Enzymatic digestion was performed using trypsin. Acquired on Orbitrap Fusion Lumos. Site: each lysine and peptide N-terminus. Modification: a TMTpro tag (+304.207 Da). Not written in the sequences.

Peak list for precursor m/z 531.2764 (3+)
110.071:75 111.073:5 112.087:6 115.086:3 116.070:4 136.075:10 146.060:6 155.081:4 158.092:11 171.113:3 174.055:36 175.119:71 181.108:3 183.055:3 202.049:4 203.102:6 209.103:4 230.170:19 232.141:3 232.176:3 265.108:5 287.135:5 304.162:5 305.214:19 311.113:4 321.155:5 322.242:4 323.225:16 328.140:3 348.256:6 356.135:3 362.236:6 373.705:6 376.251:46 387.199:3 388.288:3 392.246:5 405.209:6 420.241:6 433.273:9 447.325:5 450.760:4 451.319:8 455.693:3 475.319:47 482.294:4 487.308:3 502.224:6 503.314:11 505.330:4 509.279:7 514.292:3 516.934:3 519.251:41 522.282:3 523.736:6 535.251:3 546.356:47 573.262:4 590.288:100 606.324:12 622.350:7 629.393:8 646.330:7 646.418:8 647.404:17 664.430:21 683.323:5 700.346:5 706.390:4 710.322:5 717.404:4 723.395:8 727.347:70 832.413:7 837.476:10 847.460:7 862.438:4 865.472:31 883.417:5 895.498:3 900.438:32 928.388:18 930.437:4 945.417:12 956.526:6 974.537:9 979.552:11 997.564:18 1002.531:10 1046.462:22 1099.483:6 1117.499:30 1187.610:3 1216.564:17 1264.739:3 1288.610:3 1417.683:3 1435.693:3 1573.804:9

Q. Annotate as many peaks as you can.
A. 110.071 H immonium; 111.073 H immonium iso1; 112.087 R-17 immonium; 158.092 y1-17; 171.113 internal VA; 175.119 y1; 181.108 internal HA-28; 209.103 internal HA; 287.135 y2-17; 304.162 y2; 305.214 intact tag; 328.140 internal W(+31.99)H-28; 348.256 a1; 356.135 internal W(+31.99)H; 376.251 b1; 387.199 y3-18; 405.209 y3; 447.325 a2; 475.319 b2; 502.224 y4-17; 519.251 y4; 523.736 y8^2; 546.356 b3; 573.262 y5-17; 590.288 y5; 629.393 b4-18; 647.404 b4; 700.346 b10-18^2; 710.322 y6-17; 727.347 y6; 837.476 a5; 847.460 b5-18; 865.472 b5; 928.388 y7-17; 945.417 y7; 974.537 a6; 1002.531 b6; 1046.462 y8; 1099.483 y9-18; 1117.499 y9; 1187.610 b8; 1216.564 y10

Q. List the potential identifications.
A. AVATW(+31.99)HANTER [90%]